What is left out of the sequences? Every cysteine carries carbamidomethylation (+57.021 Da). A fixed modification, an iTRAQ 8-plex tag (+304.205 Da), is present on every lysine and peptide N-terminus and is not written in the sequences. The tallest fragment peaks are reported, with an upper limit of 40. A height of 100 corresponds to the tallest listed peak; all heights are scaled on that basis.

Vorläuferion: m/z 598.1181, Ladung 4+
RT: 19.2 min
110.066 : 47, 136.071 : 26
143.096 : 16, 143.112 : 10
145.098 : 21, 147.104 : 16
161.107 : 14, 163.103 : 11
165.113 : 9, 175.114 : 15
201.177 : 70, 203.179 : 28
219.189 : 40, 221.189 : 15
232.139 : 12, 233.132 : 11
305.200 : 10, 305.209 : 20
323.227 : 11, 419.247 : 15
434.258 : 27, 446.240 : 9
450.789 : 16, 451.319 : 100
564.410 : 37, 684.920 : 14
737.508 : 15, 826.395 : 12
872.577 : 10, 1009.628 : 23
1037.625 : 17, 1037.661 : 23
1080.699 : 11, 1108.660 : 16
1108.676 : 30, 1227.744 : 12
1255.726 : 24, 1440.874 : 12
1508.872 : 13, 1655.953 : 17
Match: KYHAFLASEAVIK
How sure: near certain
Other contenders: -
Elemental formula: C91[13C]21H181N26[15N]3O27 | Error: +5.7 ppm | Explained intensity: 42% | Bonds covered: 9 of 12 | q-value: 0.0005
Labelled peaks:
110.066 : 47 (?), 136.071 : 26 (?)
143.096 : 16 (?), 143.112 : 10 (?)
145.098 : 21 (?), 147.104 : 16 (?)
161.107 : 14 (?), 163.103 : 11 (?)
165.113 : 9 (?), 175.114 : 15 (?)
201.177 : 70 (?), 203.179 : 28 (?)
219.189 : 40 (?), 221.189 : 15 (?)
232.139 : 12 (?), 233.132 : 11 (?)
305.200 : 10 (?), 305.209 : 20 (tag ion)
323.227 : 11 (?), 419.247 : 15 (b5+++)
434.258 : 27 (?), 446.240 : 9 (?)
450.789 : 16 (b2++), 451.319 : 100 (y1)
564.410 : 37 (y2), 684.920 : 14 (b6++)
737.508 : 15 (b1), 826.395 : 12 (?)
872.577 : 10 (a2), 1009.628 : 23 (a3)
1037.625 : 17 (b3), 1037.661 : 23 (?)
1080.699 : 11 (?), 1108.660 : 16 (?)
1108.676 : 30 (b4), 1227.744 : 12 (a5)
1255.726 : 24 (b5), 1440.874 : 12 (?)
1508.872 : 13 (b8-H2O), 1655.953 : 17 (b9)

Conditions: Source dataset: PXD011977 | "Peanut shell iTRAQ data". Derived from Arachis hypogaea. Proteolysis: trypsin. For these measurements the instrument was TripleTOF 5600.